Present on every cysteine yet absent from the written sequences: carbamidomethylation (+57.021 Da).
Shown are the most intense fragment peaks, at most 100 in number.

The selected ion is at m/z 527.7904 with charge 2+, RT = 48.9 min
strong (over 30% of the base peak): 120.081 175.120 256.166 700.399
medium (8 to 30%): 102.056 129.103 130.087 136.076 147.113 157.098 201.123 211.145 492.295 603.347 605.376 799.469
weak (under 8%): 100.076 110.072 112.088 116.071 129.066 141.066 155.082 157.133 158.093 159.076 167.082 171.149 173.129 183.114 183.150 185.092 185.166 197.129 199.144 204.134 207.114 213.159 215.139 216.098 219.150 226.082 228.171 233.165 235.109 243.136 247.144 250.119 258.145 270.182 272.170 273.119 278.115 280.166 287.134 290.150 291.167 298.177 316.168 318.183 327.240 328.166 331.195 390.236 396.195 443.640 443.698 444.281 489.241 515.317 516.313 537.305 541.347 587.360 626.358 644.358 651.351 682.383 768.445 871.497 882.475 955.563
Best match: ATNYIGFIR
Chance of being right: 0.98
Modifications: none | Formula: C49H75N13O13 | Monoisotopic mass: 1053.5607 Da | Explained intensity: 29% | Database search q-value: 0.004 | Measured neutral mass: 1053.566 Da
Peak identities: y1+ = 175.120, y4+ = 492.295, y5+ = 605.376, y6+ = 768.445, y7+ = 882.475, b3+ = 287.134, y1-NH3+ = 158.093, b2-H2O+ = 155.082, IGF internal = 318.183, imm(R-NH3) = 112.088, imm(F) = 120.081, imm(Y) = 136.076
Probably co-isolated: VGVVPSLIDR, charge 2, m/z 527.82; its peaks: b2+ = 157.098, b3+ = 256.166, y4+ = 516.313, y5+ = 603.347, y6+ = 700.399, y7+ = 799.469, y9+ = 955.563

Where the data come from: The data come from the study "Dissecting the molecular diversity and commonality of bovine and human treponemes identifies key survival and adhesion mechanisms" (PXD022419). The digestion used trypsin. The instrument was Q Exactive.